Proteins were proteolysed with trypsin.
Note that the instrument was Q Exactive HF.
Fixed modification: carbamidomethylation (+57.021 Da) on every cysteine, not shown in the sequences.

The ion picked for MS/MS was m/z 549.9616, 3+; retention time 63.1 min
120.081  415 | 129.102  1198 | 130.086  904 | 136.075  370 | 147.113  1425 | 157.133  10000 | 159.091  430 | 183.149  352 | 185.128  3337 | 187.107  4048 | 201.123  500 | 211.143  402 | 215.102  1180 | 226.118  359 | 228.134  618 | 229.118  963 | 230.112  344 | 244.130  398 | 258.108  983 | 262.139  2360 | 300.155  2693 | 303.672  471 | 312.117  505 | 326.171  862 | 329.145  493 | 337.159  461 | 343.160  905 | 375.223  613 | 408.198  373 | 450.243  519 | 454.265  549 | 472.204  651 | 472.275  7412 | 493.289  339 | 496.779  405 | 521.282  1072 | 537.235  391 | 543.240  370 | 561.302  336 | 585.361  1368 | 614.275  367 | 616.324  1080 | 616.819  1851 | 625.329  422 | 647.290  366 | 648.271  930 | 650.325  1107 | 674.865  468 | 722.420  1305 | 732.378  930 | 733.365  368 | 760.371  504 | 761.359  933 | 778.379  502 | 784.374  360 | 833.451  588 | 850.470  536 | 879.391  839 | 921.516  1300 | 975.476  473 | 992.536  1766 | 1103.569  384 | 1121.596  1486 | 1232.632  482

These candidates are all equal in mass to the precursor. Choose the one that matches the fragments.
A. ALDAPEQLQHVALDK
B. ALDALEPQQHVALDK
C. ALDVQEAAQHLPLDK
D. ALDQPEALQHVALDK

C; ALDVQEAAQHLPLDK.

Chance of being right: 0.99
Fragment ions:
147.11 y1
262.14 y2
375.22 y3
472.28 y4
585.36 y5
722.42 y6
850.47 y7
921.52 y8
496.78 y9^2
1121.60 y10
561.30 y10^2
625.33 y11^2
674.87 y12^2
450.24 y12^3
732.38 y13^2
185.13 b2
300.16 b3
129.10 y1-H2O
130.09 y1-NH3
244.13 y2-H2O
454.27 y4-H2O
833.45 y7-NH3
1232.63 y11-NH3
616.32 y11-H2O^2
616.82 y11-NH3^2
157.13 a2
183.15 internal LP-CO
187.11 internal DV-CO
201.12 internal LD-CO
211.14 internal LP
215.10 internal DV
228.13 internal VQ
229.12 internal LD
230.11 internal QE-CO
258.11 internal QE
326.17 internal PLD
329.15 internal QEA
337.16 internal AQH
343.16 internal DVQ
408.20 internal AAQH
472.20 internal DVQE